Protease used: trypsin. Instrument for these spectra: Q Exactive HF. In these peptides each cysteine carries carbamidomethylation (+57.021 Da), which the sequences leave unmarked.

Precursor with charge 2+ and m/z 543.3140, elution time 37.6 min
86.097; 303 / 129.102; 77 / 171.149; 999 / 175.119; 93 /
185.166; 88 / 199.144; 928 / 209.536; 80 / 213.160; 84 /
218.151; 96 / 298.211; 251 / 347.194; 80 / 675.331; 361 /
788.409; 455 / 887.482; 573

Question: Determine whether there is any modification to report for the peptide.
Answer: No modification to report.

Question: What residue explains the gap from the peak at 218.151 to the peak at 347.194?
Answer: The distance between the peaks is 129.043, which fits the residue mass of glutamate (E), 129.043.

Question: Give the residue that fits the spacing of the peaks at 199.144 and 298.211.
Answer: Spacing 99.067 -> valine (V), residue mass 99.068.

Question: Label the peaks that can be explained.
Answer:
  218.151 y2
  347.194 y3
  675.331 y6
  788.409 y7
  887.482 y8
  199.144 b2
  298.211 b3
  129.102 y1-H2O
  171.149 a2
  185.166 internal-VL-CO
  213.160 internal-VL
  86.097 imm(L/I)

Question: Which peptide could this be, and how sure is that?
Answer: VVVLAQEEAK
ID confidence: near certain

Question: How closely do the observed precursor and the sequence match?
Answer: The mass error is +0.6 ppm, as the calculated m/z is 543.3137.

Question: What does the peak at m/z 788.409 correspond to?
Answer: At m/z 788.409 the ion is y7, which denotes the last 7 residues (LAQEEAK), charge 1+.